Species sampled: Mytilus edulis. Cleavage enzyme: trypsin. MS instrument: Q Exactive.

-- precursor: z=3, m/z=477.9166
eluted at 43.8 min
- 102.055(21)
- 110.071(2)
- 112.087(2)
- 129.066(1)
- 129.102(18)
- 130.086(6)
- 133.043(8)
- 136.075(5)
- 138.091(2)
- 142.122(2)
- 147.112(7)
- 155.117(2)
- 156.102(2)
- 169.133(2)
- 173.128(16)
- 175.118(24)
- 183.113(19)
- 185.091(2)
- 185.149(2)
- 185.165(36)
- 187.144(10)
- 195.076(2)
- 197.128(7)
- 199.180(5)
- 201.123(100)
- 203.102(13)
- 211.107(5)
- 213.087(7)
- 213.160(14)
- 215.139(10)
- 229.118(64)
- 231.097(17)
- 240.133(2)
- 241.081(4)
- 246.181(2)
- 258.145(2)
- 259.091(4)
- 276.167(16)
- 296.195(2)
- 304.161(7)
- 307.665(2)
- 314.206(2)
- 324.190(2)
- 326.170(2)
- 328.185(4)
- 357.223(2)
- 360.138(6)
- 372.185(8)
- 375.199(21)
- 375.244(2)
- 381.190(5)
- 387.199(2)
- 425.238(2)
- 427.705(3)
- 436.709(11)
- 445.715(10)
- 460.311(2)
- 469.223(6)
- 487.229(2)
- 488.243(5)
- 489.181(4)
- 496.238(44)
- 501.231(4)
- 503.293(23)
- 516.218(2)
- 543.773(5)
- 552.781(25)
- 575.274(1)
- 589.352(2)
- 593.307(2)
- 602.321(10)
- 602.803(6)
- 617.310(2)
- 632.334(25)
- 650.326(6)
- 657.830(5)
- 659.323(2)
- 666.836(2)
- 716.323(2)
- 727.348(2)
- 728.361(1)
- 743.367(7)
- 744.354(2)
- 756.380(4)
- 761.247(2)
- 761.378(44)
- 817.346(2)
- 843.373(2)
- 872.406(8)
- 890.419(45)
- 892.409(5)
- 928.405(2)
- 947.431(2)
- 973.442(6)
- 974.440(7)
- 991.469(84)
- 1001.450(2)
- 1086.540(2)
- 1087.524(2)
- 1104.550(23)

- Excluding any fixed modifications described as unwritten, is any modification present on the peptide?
  Negative.

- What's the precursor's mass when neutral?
  Neutral mass = 3 × (m/z − 1.00728) = 1430.728 Da.

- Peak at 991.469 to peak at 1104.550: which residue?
  Subtraction gives 113.081, which matches the residue mass of leucine or isoleucine (L/I) (113.084).

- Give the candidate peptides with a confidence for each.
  {"VEVLTEEEKAER": "99%"}

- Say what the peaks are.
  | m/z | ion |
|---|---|
| 102.055 | immonium E |
| 112.087 | immonium R-NH3 |
| 175.118 | y1 |
| 185.165 | int(VL-CO) |
| 187.144 | int(LT-CO) |
| 197.128 | int(LT-H2O) |
| 201.123 | a2 |
| 203.102 | int(TE-CO) |
| 211.107 | b2-H2O |
| 213.087 | int(TE-H2O) |
| 213.160 | int(VL) |
| 215.139 | int(LT) |
| 229.118 | b2 |
| 231.097 | int(TE) |
| 240.133 | int(EK-H2O) |
| 241.081 | int(EE-H2O) |
| 258.145 | int(EK) |
| 259.091 | int(EE) |
| 296.195 | int(VLT-H2O) |
| 304.161 | y2 |
| 307.665 | y5-H2O++ |
| 314.206 | int(VLT) |
| 328.185 | b3 |
| 360.138 | int(TEE) |
| 372.185 | y6-H2O++ |
| 375.199 | y3 |
| 381.190 | y6++ |
| 436.709 | y7-H2O++ |
| 445.715 | y7++ |
| 487.229 | y8-H2O++ |
| 489.181 | int(TEEE) |
| 496.238 | y8++ |
| 503.293 | y4 |
| 543.773 | y9-H2O++ |
| 552.781 | y9++ |
| 593.307 | y10-H2O++ |
| 632.334 | y5 |
| 657.830 | y11-H2O++ |
| 666.836 | y11++ |
| 743.367 | y6-H2O |
| 744.354 | y6-NH3 |
| 761.378 | y6 |
| 872.406 | y7-H2O |
| 890.419 | y7 |
| 974.440 | y8-NH3 |
| 991.469 | y8 |
| 1086.540 | y9-H2O |
| 1087.524 | y9-NH3 |
| 1104.550 | y9 |

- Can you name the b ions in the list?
  b2 and b3.